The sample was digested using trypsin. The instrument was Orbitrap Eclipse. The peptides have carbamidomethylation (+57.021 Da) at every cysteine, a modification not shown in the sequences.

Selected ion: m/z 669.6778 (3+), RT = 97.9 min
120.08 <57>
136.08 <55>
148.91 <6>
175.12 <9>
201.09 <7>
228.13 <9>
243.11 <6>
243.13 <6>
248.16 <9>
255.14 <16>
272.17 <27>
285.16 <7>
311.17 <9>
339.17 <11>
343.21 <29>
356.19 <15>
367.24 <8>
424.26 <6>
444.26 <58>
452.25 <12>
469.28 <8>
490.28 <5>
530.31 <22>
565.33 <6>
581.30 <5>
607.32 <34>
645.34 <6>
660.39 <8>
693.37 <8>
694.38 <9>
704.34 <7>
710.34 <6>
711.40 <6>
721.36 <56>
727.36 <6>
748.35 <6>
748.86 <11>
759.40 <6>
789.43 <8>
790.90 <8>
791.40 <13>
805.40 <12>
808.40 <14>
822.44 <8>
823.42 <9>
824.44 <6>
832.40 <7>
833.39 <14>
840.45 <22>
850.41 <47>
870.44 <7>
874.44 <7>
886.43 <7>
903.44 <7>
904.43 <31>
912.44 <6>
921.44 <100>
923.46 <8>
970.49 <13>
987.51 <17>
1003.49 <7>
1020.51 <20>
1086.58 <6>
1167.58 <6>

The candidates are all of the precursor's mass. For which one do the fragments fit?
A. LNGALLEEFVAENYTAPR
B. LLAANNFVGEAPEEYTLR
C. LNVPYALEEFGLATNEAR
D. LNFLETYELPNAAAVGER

Best fit: A

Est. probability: 99%
Peaks accounted for: Imm-F at 120.08; Imm-Y at 136.08; y1 at 175.12; int AE at 201.09; b2 at 228.13; int NGA at 243.11; int LE at 243.13; y2-NH3 at 255.14; y2 at 272.17; b3 at 285.16; b4-NH3 at 339.17; y3 at 343.21; b4 at 356.19; y4 at 444.26; b5-NH3 at 452.25; b5 at 469.28; b6-NH3 at 565.33; y5 at 607.32; b7-NH3 at 694.38; y6-NH3 at 704.34; b7 at 711.40; y6 at 721.36; b8-H2O at 822.44; b8-NH3 at 823.42; y7-H2O at 832.40; y7-NH3 at 833.39; b8 at 840.45; y7 at 850.41; y8-H2O at 903.44; y8 at 921.44; b9-NH3 at 970.49; b9 at 987.51; y9-NH3 at 1003.49; y9 at 1020.51; b10 at 1086.58; y10 at 1167.58